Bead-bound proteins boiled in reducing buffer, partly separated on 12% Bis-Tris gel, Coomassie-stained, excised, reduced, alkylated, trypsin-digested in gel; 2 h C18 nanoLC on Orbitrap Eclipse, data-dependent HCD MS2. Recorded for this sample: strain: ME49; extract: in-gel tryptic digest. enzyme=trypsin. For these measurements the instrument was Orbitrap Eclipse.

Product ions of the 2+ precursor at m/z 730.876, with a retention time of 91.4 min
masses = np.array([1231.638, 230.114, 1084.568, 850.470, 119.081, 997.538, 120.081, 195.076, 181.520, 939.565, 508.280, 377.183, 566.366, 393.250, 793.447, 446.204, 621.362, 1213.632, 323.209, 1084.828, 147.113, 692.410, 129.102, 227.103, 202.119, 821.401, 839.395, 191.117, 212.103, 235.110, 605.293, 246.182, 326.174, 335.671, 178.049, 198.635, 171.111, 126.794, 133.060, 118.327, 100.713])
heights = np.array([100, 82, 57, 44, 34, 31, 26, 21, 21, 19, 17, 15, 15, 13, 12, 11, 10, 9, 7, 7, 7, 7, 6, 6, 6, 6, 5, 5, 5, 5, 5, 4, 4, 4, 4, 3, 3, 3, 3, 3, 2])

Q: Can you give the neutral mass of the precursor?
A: Evaluating 2 × (m/z − 1.00728) gives 1459.737 Da.

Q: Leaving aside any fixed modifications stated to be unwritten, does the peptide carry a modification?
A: No modification to report.

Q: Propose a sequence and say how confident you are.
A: TQFSFGTAIDFVK
Probability correct: 99%

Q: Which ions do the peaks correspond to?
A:
120.081 → F immonium
129.102 → y1-H2O
147.113 → y1
202.119 → a2
212.103 → b2-H2O
230.114 → b2
235.110 → internal-FS
246.182 → y2
377.183 → b3
393.250 → y3
446.204 → b4-H2O
508.280 → y4
621.362 → y5
793.447 → y7
850.470 → y8
997.538 → y9
1084.568 → y10
1213.632 → y11-H2O
1231.638 → y11

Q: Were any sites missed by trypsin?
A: No.